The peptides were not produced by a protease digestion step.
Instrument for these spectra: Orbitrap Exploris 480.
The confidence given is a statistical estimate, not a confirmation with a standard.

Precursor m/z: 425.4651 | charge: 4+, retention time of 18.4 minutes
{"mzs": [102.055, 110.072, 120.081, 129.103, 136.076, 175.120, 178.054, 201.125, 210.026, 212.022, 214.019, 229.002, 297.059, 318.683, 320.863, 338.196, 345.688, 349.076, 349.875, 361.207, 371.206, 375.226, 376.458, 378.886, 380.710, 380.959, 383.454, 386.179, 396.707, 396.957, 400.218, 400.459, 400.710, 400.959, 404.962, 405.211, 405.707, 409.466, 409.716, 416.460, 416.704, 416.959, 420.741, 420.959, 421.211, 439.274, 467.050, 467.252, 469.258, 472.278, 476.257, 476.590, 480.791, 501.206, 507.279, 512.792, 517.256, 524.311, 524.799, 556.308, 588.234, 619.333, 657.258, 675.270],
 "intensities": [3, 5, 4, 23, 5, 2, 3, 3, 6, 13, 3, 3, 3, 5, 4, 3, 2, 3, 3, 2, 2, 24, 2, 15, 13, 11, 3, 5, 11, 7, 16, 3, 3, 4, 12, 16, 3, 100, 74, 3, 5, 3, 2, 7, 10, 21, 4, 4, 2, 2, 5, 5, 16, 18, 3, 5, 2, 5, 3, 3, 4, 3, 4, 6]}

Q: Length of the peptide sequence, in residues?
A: It contains 14 residues.

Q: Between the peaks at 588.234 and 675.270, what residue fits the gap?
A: Gap 87.036: serine (S), residue mass 87.032.

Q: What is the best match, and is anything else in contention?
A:
1. DNRDSSM[+15.9949]KLSFRAR: 99%

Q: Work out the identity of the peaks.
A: 175.120 (y1) | 318.683 (y5^2) | 375.226 (y6^2) | 439.274 (y7^2) | 512.792 (y8^2) | 556.308 (y9^2) | 371.206 (y9^3) | 400.218 (y10^3) | 396.707 (y13^4) | 386.179 (b3) | 501.206 (b4) | 588.234 (b5) | 675.270 (b6) | 619.333 (y5-NH3) | 480.791 (y8-CH4SO^2) | 524.311 (y9-CH4SO^2) | 657.258 (b6-H2O) | 409.466 (prec-CH4SO^4) | 420.959 (prec-H2O^4) | 421.211 (prec-NH3^4) | 476.257 (int. SM[+15.9949]KL) | 120.081 (imm(F)) | 396.957 (y13^4+i) | 409.716 (prec-CH4SO^4+i)